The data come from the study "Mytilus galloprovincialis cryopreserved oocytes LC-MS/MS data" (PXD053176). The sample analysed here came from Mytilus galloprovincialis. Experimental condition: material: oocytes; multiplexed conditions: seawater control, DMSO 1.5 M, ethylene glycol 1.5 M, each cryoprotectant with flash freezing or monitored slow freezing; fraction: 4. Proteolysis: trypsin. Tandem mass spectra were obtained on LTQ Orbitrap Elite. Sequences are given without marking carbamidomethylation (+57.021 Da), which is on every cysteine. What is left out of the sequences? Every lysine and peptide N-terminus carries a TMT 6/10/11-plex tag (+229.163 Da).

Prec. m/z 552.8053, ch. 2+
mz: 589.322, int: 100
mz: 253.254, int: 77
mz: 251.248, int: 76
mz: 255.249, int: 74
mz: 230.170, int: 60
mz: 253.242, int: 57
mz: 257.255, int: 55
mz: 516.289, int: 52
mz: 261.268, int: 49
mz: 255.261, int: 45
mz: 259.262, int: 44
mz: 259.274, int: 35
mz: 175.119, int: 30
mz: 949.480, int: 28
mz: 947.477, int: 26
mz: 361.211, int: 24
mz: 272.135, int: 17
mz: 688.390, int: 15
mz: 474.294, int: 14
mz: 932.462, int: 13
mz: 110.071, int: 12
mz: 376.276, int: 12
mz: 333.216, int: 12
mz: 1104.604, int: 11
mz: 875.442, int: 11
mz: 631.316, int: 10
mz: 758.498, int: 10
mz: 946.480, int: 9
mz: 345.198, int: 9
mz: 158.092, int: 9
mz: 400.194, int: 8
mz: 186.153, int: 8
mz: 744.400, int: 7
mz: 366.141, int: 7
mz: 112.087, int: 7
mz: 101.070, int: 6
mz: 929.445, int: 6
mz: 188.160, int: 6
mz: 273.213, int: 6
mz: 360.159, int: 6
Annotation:
b3: 589.322
cleaved tag: 230.170
y4: 516.289
y1: 175.119
b1: 361.211
y2-NH3: 272.135
b4: 688.390
b2: 474.294
a1: 333.216
precursor: 1104.604
y5: 631.316
y1-NH3: 158.092
y3-NH3: 400.194
y6: 744.400
immonium R-NH3: 112.087
immonium Q: 101.070
Possible peptides:
* MIDVQNR [very strong]
Modifications: only the fixed ones
Precursor mass error: +0.0 ppm
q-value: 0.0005
Source protein: GDP-L-fucose synthase (MGAL_10B027456, A0A8B6CCQ1)
Protein's organism: Mytilus galloprovincialis